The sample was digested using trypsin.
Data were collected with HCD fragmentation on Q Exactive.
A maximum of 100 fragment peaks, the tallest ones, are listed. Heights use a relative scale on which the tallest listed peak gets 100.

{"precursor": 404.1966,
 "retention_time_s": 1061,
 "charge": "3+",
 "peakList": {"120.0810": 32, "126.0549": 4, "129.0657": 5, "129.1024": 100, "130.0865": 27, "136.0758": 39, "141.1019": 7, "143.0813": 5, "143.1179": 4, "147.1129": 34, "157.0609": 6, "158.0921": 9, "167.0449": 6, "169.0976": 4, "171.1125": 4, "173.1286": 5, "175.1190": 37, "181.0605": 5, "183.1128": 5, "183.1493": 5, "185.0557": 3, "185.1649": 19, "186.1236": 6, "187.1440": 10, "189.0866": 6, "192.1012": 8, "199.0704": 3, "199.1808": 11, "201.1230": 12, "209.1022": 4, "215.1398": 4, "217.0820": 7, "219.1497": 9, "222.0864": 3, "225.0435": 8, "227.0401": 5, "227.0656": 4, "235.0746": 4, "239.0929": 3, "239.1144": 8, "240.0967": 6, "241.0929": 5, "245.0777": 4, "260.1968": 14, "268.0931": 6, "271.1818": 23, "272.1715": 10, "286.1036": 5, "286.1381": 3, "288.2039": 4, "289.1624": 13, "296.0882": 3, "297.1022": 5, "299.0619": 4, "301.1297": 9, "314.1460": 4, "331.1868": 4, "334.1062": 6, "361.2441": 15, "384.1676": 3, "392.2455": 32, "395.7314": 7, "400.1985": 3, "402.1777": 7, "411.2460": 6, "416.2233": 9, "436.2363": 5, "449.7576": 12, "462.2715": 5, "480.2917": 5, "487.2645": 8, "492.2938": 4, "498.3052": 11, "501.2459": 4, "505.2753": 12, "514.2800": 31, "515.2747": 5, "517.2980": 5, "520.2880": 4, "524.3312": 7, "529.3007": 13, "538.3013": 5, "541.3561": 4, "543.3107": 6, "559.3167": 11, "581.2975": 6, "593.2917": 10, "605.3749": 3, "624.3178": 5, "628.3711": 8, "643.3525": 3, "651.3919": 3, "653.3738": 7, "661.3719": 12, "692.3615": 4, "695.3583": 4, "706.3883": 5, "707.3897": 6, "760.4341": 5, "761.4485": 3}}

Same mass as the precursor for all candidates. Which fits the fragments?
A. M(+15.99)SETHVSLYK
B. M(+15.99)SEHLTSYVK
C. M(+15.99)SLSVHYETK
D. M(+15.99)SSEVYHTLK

D
Matched b and y ions per candidate: 2 for A, 2 for B, 2 for C and 8 for D.

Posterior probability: 0.99
Fragment ions: {"129.10": "y(1)-H2O", "130.09": "y(1)-NH3", "136.08": "imm(Y)", "147.11": "y(1)", "235.07": "b(2)", "260.20": "y(2)", "331.19": "y(5)++", "361.24": "y(3)", "436.24": "y(7)-H2O++", "480.29": "y(4)-H2O", "498.31": "y(4)", "643.35": "y(5)-H2O", "661.37": "y(5)", "760.43": "y(6)"}
Looks chimeric with: IIC(+57.02)EAHAPSGR, 3+, precursor 404.20. Ions: y(1) 175.12, y(4) 416.22, y(5) 487.26, y(6) 624.32, y(7) 695.36